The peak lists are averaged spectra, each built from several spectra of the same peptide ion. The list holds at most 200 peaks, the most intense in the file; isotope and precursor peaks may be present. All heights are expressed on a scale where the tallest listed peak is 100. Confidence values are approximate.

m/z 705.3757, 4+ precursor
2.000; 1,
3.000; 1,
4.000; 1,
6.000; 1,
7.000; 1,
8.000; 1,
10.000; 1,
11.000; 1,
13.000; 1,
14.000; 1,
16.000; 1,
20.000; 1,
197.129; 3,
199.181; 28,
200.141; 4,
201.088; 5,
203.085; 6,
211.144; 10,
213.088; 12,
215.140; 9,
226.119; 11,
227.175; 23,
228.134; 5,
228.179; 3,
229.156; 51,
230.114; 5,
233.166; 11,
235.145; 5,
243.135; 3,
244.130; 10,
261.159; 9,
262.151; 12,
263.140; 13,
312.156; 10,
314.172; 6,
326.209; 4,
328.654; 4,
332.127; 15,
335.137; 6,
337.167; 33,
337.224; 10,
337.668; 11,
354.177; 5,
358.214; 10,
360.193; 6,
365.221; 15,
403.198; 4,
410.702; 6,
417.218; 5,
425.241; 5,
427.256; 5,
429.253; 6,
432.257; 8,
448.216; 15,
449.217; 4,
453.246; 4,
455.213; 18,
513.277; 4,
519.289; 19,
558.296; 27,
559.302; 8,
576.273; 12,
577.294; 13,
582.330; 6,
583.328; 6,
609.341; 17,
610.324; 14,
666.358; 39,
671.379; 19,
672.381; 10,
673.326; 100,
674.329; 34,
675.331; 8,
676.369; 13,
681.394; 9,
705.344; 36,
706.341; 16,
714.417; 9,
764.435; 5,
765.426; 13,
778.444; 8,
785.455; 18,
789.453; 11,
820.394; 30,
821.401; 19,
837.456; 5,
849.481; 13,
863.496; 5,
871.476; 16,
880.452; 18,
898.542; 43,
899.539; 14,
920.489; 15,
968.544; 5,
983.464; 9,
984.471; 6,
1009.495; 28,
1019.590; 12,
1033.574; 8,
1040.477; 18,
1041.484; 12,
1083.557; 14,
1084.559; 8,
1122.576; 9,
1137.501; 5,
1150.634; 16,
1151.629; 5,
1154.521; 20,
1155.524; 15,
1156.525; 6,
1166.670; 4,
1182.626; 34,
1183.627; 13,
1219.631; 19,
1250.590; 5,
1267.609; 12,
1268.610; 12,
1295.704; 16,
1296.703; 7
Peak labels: 673.326 (y6+) | 674.329 (y6+ M+1) | 337.167 (y6++) | 820.394 (y7+) | 199.181 (a2+) | 558.296 (b5+) | 227.175 (b2+) | 1154.521 (y10+) | 671.379 (b6+) | 821.401 (y7+ M+1) | 1040.477 (y9+) | 332.127 (internal MAE) | 1155.524 (y10+ M+1) | 448.216 (y4+) | 262.151 (y2+) | 1267.609 (y11+) | 576.273 (y5+) | 1268.610 (y11+ M+1) | 1041.484 (y9+ M+1) | 337.668 (y6++ M+1) | 672.381 (b6+ M+1) | 358.214 (b3+) | 1122.576 (y21-NH3++) | 983.464 (y8+) | 675.331 (y6+ M+2) | 559.302 (b5+ M+1) | 582.330 (internal PSLLGN) | 410.702 (y7++) | 429.253 (b4+) | 984.471 (y8+ M+1) | 314.172 (internal AEI) | 1156.525 (y10+ M+2) | 335.137 (internal NGY) | 1137.501 (y10-NH3+) | 837.456 (b8-H2O+) | 968.544 (b9+) | 1250.590 (y11-NH3+) | 449.217 (y4+ M+1) | 328.654 (y6-NH3++) | 228.179 (b2+ M+1)
Potential peptides:
1) IIMAEIPSLLGNVTVINGYFPQGESR	99%
PTMs: none; Chemical formula: C127H204N32O38S; Monoisotopic mass: 2817.4735 Da; Taxon: Escherichia coli

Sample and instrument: Material from Escherichia coli was analysed. The data were collected using HCD fragmentation.